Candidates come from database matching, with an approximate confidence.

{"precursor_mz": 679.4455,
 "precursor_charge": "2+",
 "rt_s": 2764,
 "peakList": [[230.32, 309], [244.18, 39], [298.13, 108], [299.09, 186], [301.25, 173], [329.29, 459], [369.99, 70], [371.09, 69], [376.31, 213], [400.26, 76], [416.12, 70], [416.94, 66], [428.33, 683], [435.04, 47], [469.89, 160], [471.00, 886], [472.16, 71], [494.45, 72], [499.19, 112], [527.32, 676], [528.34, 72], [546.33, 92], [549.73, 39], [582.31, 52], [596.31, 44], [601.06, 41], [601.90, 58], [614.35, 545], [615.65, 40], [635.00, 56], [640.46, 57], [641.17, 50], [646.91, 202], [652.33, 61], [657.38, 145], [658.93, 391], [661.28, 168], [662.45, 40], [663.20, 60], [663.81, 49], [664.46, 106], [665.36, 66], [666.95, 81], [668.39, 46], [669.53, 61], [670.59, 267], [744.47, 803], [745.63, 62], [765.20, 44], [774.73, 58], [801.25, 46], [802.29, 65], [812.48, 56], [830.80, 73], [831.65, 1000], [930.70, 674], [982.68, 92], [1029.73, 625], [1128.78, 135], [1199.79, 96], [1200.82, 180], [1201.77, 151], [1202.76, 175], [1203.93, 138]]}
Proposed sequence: [+229.1629]-VVVSPTK[+42.0106]K[+229.1629]
Est. probability: 0.99
PTMs: a TMT 6/10/11-plex tag on the N-terminus, acetylation on K7 and a TMT 6/10/11-plex tag on K8; Formula: C57[13C]8H114N12[15N]2O16; Theoretical neutral mass: 1356.8746 Da; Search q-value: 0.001; Protein: Nucleolin (NCL, P19338); Position in protein: 64-71; Observed mass: 1356.876 Da; Order not fixed by the main ion series: P5-T6
Labelled peaks: 376.31 (y1); 546.33 (y2); 744.47 (y4); 831.65 (y5); 930.70 (y6); 1029.73 (y7); 329.29 (b1); 428.33 (b2); 527.32 (b3); 614.35 (b4); 812.48 (b6); 982.68 (b7); 301.25 (a1); 400.26 (a2); 670.59 (parent-H2O²⁺); 745.63 (y4+i)

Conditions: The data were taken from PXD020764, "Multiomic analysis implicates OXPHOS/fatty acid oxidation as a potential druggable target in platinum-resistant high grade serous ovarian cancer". The sample was sourced from Homo sapiens. Sample conditions: material: cells; health: high grade serous ovarian cancer; extract: acetyl-lysine peptide enrichment (acetylome); multiplexed conditions: cell line pairs (platinum-sensitive and resistant), carboplatin 8 h, 24 h or vehicle, plus bridge channel. Proteolytic enzyme: trypsin. The fragmentation method was CID, and the measurements were made on Orbitrap Fusion. Low-resolution MS/MS; allow 0.5 m/z on fragment masses.